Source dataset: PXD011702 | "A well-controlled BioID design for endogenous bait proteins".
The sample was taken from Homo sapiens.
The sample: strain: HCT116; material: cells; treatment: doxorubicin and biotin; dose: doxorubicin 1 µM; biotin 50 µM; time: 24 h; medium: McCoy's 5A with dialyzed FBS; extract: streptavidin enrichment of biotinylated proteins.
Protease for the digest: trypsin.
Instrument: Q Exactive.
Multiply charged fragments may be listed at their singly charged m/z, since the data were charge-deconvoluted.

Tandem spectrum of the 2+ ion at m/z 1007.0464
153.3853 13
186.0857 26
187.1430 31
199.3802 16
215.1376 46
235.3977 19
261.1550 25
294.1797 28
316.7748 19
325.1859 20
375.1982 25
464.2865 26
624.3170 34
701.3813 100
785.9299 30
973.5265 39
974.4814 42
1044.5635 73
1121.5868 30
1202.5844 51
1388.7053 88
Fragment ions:
- 187.1430: a2
- 215.1376: b2
- 294.1797: y2
- 624.3170: y5
- 785.9299: y14++
- 973.5265: y8
- 1044.5635: y9
Assignment: ITLDAQDVLAHLVQMAFK, probability 90%
PTMs: none; Elemental formula: C91H149N23O26S; Theoretical neutral mass: 2012.0765 Da; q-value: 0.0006; Species: Homo sapiens; Observed mass: 2012.078 Da